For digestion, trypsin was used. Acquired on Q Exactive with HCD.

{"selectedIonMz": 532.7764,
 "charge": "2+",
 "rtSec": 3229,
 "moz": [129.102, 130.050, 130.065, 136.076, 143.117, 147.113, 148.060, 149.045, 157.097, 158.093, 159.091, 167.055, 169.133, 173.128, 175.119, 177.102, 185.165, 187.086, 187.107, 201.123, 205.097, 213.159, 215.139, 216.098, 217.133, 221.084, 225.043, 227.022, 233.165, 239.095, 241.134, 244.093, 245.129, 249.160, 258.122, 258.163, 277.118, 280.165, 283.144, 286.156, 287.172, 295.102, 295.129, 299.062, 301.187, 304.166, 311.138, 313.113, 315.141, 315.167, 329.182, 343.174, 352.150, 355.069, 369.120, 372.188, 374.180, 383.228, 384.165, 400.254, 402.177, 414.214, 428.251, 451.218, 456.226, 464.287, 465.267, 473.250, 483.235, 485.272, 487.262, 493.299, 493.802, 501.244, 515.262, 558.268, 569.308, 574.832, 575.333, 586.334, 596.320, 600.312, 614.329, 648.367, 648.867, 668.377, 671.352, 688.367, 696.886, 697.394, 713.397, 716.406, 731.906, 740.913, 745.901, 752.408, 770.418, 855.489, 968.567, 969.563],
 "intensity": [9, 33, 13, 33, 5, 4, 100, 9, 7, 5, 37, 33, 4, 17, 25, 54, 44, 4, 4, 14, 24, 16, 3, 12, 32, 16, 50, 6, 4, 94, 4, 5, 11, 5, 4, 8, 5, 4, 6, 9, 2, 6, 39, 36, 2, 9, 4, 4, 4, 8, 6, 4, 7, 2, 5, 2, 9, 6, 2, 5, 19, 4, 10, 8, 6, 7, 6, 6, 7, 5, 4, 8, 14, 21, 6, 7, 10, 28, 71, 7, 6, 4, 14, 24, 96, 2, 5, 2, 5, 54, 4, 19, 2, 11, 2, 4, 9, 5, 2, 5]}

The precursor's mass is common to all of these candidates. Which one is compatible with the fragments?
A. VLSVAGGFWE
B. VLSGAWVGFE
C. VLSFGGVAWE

B (VLSGAWVGFE). Matching the b and y ions to the spectrum gives 2 for A, 9 for B and 2 for C.

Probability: 0.99
Fragment assignments: 130.050 is y1-H2O, 148.060 is y1, 159.091 is imm W, 185.165 is a2, 213.159 is b2, 216.098 is internal SGA, 277.118 is y2-H2O, 295.129 is y2, 304.166 is internal VGF, 329.182 is internal LSGA, 343.174 is internal WVG, 352.150 is y3, 400.254 is a5, 402.177 is internal SGAW, 414.214 is internal GAWV, 428.251 is b5, 451.218 is y4, 586.334 is a6, 596.320 is b6-H2O, 614.329 is b6, 713.397 is b7, 752.408 is b8-H2O, 770.418 is b8